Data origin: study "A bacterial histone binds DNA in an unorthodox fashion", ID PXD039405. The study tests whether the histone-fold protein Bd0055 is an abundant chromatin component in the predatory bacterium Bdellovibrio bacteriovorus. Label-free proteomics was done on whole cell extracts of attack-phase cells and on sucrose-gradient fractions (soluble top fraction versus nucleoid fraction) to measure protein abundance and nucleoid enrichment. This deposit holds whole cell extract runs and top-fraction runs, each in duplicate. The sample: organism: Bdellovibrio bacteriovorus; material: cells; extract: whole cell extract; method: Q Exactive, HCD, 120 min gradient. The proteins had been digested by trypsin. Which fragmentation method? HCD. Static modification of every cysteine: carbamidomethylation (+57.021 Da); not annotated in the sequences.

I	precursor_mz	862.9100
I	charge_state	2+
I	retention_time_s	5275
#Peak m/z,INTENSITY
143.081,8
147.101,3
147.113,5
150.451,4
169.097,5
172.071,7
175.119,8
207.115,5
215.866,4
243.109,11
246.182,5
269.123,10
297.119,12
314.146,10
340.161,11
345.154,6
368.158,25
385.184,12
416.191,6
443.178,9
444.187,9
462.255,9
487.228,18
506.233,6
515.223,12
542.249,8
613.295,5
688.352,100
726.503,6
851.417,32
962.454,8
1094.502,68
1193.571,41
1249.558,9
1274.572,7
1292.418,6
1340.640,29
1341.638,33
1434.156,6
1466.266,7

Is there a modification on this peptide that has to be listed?
No, there is none to report.

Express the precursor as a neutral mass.
M = (m/z − 1.00728) × 2 = 1723.805 Da.

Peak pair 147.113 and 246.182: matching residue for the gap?
Here the gap is 99.069, a match for valine (V) with its residue mass of 99.068.

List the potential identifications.
AAGNAFVDQYPETDVK (prob. 99%)

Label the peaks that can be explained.
147.113 is y1, 246.182 is y2, 462.255 is y4, 688.352 is y6, 851.417 is y7, 1094.502 is y9, 1193.571 is y10, 1340.640 is y11, 143.081 is b2, 314.146 is b4, 385.184 is b5, 962.454 is y8-NH3, 297.119 is b4-NH3, 368.158 is b5-NH3, 515.223 is b6-NH3, 172.071 is internal-GN, 243.109 is internal-AGN, 443.178 is internal-PETD, 542.249 is internal-PETDV, 1341.638 is y11 isotope

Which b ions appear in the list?
b2, b4 and b5.

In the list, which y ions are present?
y1, y2, y4, y6, y7, y9, y10 and y11.

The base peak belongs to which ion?
The signal at m/z 688.352 corresponds to y6, namely the last 6 residues (PETDVK), charge 1+.

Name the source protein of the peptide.
ATP synthase subunit alpha (atpA, Q6MGM5, Bdellovibrio bacteriovorus), residues 441 to 456.